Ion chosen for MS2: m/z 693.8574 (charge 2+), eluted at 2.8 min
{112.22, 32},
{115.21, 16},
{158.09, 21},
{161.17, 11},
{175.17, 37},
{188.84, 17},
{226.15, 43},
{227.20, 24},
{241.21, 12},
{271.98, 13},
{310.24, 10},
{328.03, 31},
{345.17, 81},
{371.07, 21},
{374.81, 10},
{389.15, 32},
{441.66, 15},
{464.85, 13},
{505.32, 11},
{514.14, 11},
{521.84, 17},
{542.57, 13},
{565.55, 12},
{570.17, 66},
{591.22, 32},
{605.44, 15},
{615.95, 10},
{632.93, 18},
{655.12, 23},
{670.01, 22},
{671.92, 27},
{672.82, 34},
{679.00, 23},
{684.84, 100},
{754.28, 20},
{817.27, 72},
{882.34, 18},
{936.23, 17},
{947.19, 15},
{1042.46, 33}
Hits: {"STRPQPSQVGSSR": 0.99}
Mods: none
Chemical formula: C55H95N21O21
Precursor mass error: -0.6 ppm
Intensity explained: 53%
Bond coverage: 6 of 12
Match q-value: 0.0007
Explained peaks: 175.17 y1; 505.32 y5; 817.27 y8; 1042.46 y10; 521.84 y10(2+); 188.84 b2; 345.17 b3; 570.17 b5; 754.28 b7; 882.34 b8; 441.66 b8(2+); 158.09 y1-NH3; 328.03 b3-NH3; 161.17 a2; 684.84 parent-H2O(2+)

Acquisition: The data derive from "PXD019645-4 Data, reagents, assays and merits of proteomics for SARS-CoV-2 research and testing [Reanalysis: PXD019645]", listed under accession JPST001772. Enzymatic digestion was performed using trypsin. These spectra were measured on Orbitrap Fusion Lumos. Expect fragment mass errors of up to 0.5 m/z.